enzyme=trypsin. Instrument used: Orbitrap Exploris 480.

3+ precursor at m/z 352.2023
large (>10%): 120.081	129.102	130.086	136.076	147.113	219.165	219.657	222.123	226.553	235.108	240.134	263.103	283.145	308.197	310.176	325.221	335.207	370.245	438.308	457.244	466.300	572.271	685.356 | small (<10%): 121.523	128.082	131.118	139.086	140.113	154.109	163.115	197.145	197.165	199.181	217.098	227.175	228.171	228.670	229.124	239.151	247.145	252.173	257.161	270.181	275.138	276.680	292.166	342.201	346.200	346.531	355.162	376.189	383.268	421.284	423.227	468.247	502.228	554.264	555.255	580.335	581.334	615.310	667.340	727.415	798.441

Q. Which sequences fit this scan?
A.
1) QKLIDFYK: 99%

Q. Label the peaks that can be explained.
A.
y1-H2O	129.102
y1	147.113
imm. Y	136.076
y2	310.176
b2-H2O++	120.081
b2-NH3	240.134
y4	572.271
y1-NH3	130.086
y3	457.244
b3	370.245
internal DF-CO	235.108
internal DF	263.103
b4-NH3	466.300
y5	685.356
y4-H2O	554.264
y6	798.441
b2-H2O	239.151
y2-H2O	292.166
y3++	229.124
b5-NH3	581.334
internal LID	342.201
internal LI-CO	199.181
internal IDF	376.189
precursor-NH3+++	346.531
internal LI	227.175
b2	257.161
precursor-H2O+++	346.200
b6-H2O	727.415
y5-H2O	667.340